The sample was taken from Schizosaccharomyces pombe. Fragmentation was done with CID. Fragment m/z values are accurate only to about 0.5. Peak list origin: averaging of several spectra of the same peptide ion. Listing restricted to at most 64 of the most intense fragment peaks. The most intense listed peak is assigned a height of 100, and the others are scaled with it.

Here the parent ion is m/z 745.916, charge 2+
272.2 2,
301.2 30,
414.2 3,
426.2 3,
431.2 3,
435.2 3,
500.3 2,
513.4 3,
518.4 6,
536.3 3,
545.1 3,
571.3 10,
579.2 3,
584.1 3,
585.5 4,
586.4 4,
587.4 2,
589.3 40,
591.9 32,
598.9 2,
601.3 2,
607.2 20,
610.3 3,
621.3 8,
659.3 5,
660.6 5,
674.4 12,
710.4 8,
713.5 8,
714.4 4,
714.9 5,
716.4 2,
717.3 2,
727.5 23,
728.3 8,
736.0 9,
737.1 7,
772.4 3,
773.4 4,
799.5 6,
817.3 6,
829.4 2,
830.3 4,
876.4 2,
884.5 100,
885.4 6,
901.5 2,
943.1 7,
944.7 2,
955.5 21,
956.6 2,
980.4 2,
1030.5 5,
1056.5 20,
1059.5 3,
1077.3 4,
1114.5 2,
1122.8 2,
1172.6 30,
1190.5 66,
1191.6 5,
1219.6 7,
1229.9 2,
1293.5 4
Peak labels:
ion	m/z
y3	301.2
y4	414.2
y6	674.4
y8	884.5
y9	955.5
y10	1056.5
y11	1219.6
y11 2+	610.3
b4	435.2
b5	536.3
b6	607.2
b8	817.3
b11	1190.5
b6-H2O	589.3
b8-H2O	799.5
b10-H2O	1059.5
b11-H2O	1172.6
a6	579.2
y8 isotope	885.4
y9 isotope	956.6
b11 isotope	1191.6
Rank 1: TGLYTAPLPYIPGK
P(correct): 0.99
PTMs: none
Molecular formula: C72H111N15O19
Monoisotopic mass: 1489.8181 Da
Explained intensity: 64%
Source protein: Probable quinone oxidoreductase (zta1, O74489)
Organism: Schizosaccharomyces pombe